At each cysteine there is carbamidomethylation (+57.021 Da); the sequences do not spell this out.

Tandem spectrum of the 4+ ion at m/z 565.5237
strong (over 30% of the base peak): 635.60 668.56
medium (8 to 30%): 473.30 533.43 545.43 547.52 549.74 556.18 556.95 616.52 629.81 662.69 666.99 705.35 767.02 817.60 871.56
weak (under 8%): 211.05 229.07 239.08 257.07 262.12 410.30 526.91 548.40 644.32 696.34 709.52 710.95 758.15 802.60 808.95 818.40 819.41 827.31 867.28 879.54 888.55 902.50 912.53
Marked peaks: 262.12 (y2+), 705.35 (y6+), 819.41 (y7+), 410.30 (y7++), 473.30 (y12+++), 767.02 (y13++), 817.60 (y14++), 545.43 (y14+++), 616.52 (y16+++), 635.60 (y17+++), 668.56 (y18+++), 257.07 (b2+), 666.99 (b18+++), 239.08 (b2-H2O+), 229.07 (a2+)
What it could be: {"[Delta:H(2)C(2)]-ETVGNVTDNKNLENEGKEDK": "85%"}
Modifications: an acetaldehyde adduct on the N-terminus
Calculated mass: 2258.0662 Da
Intensity explained: 60%
Bond coverage: 9 of 19
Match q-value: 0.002
From protein: UPF0337 protein SAV0840 (SAV0840, Q99VG5)
Species: Staphylococcus aureus
Observed mass: 2258.066 Da

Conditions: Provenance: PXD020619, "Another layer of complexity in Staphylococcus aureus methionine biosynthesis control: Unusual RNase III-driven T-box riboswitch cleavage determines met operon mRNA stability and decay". The sample was obtained from Staphylococcus aureus subsp. aureus str. Newman. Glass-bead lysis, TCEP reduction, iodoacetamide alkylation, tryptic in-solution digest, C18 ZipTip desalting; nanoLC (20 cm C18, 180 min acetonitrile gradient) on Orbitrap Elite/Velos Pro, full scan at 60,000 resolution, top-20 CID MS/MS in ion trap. Conditions of this sample: strain: Newman; material: cells; medium: chemically defined medium without methionine; treatment: methionine addition after methionine deprivation; dose: 10 mM methionine. Protease: trypsin. Fragment masses are of low resolution, good to about 0.5 m/z.